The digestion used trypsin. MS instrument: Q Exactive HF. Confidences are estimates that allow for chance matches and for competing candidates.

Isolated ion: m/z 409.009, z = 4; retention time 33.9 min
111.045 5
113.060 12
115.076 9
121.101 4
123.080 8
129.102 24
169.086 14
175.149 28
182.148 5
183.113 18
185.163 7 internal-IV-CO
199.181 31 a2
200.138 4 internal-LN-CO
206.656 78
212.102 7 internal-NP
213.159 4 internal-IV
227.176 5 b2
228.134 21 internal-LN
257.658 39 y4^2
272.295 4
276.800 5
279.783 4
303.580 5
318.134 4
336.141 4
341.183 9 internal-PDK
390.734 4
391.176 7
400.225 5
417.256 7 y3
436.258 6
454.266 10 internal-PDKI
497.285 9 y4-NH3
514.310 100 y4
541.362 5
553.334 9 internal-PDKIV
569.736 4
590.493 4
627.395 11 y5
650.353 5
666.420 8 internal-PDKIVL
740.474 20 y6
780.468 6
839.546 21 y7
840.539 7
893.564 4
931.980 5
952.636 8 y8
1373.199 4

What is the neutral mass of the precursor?
It comes to 1632.007 Da, via (m/z − 1.00728) × 4.

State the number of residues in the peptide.
A total of 14 residues.

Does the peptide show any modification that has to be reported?
Modifications to report: none.

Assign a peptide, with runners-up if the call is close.
ILNPDKIVLIPNKR (secure, 99%)

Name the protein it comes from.
Quinolinate synthase (nadA, Q8TZL3), residues 71 to 84.

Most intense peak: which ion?
m/z 514.310 is y4: the last 4 residues (PNKR), charge 1+.